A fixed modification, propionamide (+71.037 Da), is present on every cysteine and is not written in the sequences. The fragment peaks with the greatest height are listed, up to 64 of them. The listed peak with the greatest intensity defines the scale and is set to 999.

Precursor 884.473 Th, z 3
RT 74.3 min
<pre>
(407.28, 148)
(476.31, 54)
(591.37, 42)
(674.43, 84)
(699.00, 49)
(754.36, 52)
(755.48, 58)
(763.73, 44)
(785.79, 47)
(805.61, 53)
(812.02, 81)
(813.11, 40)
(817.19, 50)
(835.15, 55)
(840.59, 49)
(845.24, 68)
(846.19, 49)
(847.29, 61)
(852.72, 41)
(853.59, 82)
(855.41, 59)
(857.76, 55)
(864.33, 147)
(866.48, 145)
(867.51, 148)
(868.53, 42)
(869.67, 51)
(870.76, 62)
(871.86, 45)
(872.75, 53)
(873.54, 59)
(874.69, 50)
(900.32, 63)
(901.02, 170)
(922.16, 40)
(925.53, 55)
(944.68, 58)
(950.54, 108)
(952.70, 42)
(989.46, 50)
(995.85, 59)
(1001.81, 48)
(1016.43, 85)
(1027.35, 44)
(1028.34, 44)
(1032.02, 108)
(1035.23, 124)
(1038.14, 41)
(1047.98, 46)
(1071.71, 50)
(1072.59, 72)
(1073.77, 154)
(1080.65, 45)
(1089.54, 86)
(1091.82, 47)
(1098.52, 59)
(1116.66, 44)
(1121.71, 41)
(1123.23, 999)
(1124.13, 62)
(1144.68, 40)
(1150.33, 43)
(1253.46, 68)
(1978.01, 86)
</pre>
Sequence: ASYQVLGGALLTADFTVAAQPAVPYK
Match confidence: fairly confident
Other candidates: none in contention
Chemical formula: C123H191N29O36
Theoretical neutral mass: 2650.4007 Da
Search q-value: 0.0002
Precursor neutral mass: 2650.397 Da
Order not fixed by the main ion series: A1-L6, G7-F15, T16-V17, A22-V23, P24-K26
Peak labels:
y3	407.28
y6	674.43
b15++	754.36
y8	873.54
b19++	925.53
y9	944.68
b20++	989.46
y20++	995.85
b21++	1038.14
b22++ or b11	1073.77
b23++	1123.23
y11	1144.68
b20	1978.01

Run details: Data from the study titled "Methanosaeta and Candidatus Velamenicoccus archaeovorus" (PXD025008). The sample: run type: fraction series; organism: Methanosaeta and Candidatus Velamenicoccus archaeovorus (enrichment culture); material: cells; medium: methanogenic medium with limonene as carbon source; extract: 10 000 S pellet (10kS cells); fraction: gel slice 02. Peptides were produced with trypsin as the protease. Spectra from LTQ Orbitrap Velos, fragmentation method CID. Low-resolution MS/MS; allow 0.5 m/z on fragment masses.